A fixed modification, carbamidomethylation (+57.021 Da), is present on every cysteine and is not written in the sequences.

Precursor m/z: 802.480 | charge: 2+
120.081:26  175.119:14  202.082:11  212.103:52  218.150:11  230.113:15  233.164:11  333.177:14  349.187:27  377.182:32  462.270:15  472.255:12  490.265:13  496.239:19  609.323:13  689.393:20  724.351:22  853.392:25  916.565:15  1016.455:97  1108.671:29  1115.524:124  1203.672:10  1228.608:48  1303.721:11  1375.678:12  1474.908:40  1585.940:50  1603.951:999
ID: ELPRPPIASLELIR
Posterior probability: 0.90
PTMs: none
Elemental formula: C73H126N20O20
Calculated monoisotopic mass: 1602.9457 Da
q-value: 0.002
Order not shown by the fragments: L2-R4, P5-E11
Assignments: {"y1+": 175.119, "y10+": 1108.671, "y13+": 1474.908, "b11+": 1203.672, "p+": 1603.951}

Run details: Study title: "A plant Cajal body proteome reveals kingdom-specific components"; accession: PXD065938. Derived from Nicotiana benthamiana. Conditions of this sample: material: leaf nuclear fractions and isolated Cajal bodies; extract: fluorescence-activated sorted nuclei and particles, crosslink reversed; method: label-free, Orbitrap Exploris 480, top20 HCD; pooled peak list. Proteins were cut into peptides with trypsin. Peaks come from MaxQuant's processed lists, in which most multiply charged fragments are given as 1+.